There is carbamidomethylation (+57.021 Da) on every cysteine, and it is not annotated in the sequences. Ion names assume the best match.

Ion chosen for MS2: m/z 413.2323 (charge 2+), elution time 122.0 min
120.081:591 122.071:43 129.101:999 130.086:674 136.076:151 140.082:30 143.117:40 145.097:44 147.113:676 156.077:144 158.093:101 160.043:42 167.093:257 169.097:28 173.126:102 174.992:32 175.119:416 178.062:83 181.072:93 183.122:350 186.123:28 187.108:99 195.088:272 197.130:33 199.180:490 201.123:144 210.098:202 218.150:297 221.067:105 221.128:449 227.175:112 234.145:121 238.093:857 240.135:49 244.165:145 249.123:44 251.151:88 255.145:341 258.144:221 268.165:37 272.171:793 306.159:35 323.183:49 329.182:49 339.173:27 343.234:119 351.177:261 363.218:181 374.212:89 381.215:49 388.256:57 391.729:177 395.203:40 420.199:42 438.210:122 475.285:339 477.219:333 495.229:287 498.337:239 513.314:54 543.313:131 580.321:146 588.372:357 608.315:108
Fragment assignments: y1 147.113; y2 218.150; y4 388.256; y5 475.285; y6 588.372; y7++ 363.218; b2 238.093; b3 351.177; b4 438.210; b5 495.229; b6 608.315; y1-H2O 129.101; y1-NH3 130.086; y2-NH3 201.123; b4-H2O 420.199; b5-H2O 477.219; a2 210.098; a3 323.183; a6 580.321; int LSG-H2O 240.135; int LSG 258.144; int SGLA 329.182; int HLSG 395.203
Leading candidate: [Carbamyl]-GHLSGLAK (confidence 90%)
Modified residues: carbamylation on the N-terminus; Precursor mass error: -0.5 ppm; Share of listed intensity explained: 50%; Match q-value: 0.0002; From protein: Plectin (PLEC, Q15149); Taxon: Homo sapiens; Measured neutral mass: 824.450 Da; Order taken from the database: none

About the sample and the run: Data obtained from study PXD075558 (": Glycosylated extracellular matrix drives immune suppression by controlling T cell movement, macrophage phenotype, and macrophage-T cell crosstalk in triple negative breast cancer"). Derived from Homo sapiens. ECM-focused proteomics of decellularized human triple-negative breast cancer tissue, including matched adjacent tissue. Protease: trypsin. Instrument of acquisition: Q Exactive.